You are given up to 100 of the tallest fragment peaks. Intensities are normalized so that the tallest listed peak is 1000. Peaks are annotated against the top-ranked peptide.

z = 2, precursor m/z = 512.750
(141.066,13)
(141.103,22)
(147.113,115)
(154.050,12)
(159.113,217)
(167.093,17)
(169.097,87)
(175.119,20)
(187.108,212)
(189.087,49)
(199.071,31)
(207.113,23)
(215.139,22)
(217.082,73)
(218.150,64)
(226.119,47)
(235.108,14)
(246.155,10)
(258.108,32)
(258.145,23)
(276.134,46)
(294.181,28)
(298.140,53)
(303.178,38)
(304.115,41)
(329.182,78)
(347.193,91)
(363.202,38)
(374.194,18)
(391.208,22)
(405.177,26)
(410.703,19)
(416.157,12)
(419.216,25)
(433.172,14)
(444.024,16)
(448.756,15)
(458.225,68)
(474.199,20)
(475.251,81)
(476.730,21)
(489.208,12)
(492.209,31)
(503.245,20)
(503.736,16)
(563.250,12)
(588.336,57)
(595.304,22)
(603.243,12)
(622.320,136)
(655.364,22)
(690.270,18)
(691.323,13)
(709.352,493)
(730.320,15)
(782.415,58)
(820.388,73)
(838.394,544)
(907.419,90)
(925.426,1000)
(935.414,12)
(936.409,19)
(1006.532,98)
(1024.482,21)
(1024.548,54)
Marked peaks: [(147.11, "y1 +K"), (218.15, "y2 +A"), (347.19, "y3 +E"), (475.25, "y4 +Q"), (622.32, "y5 +F"), (709.35, "y6 +S"), (838.39, "y7 +E"), (925.43, "y8 +S"), (187.11, "b2 +VS"), (329.18, "y3-H2O"), (458.23, "y4-NH3"), (820.39, "y7-H2O"), (907.42, "y8-H2O"), (169.10, "b2-H2O"), (298.14, "b3-H2O"), (159.11, "a2"), (189.09, "int SE-CO"), (199.07, "int SE-H2O"), (207.11, "int SF-CO"), (217.08, "int SE"), (235.11, "int SF"), (258.11, "int QE"), (276.13, "int FQ"), (304.12, "int SES"), (405.18, "int FQE"), (492.21, "int ESFQ")]
Shortlist:
1) VSESFQEAK (almost certain)
Elemental formula: C44H69N11O17
Calculated mass: 1023.4873 Da
Matched intensity: 80%
Bond coverage: 8 of 8
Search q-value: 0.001
Protein match: Transcription factor A, mitochondrial (Tfam, P40630)
Protein positions: 165-173
Organism: Mus musculus

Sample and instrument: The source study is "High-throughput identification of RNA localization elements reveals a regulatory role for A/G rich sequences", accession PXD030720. The sample under study is from Mus musculus. Sample details: material: RNA pull-down eluate from differentiated neuronal cell lysate; extract: desthiobiotinylated RNA affinity purification. The protease here was trypsin. The spectra were recorded on Q Exactive HF. Where isotope peaks gave a fragment's charge, it was converted to its singly charged m/z.